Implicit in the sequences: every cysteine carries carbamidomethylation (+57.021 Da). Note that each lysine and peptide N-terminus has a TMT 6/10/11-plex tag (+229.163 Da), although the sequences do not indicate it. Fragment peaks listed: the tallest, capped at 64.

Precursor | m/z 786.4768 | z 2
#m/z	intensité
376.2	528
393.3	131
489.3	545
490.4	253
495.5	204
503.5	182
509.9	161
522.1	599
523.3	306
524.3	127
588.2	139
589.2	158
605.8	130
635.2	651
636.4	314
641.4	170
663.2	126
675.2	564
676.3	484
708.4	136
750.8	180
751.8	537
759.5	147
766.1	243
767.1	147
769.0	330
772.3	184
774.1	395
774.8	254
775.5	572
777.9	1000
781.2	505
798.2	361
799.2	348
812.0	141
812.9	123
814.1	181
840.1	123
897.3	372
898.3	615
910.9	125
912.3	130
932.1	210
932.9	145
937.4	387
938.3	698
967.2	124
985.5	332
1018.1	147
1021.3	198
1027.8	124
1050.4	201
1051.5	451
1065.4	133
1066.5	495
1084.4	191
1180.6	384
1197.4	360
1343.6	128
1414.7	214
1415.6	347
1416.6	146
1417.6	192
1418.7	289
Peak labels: y1 376.2, y2 489.3, y3 588.2, y4 675.2, y5 774.1, y6 937.4, y7 1050.4, b1 393.3, b2 522.1, b3 635.2, b4 798.2, b5 897.3, b7-H2O 1065.4
Sequence: YEIYVSVLK (confident)
Calculated mass: 1570.9376 Da | Precursor error: +0.9 ppm | Matched intensity: 27% | Cleavages seen: 8 of 8 | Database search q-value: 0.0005 | Source protein: PH and SEC7 domain-containing protein 3 (Psd3, Q2PFD7) | Protein positions: 970-978 | Species: Mus musculus | Residues the ladder does not order: none

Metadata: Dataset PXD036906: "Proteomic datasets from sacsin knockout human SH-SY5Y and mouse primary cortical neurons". The sample analysed here came from Mus musculus. Enzyme used for proteolysis: trypsin. Spectra were acquired by CID fragmentation. Fragment masses are of low resolution, good to about 0.5 m/z.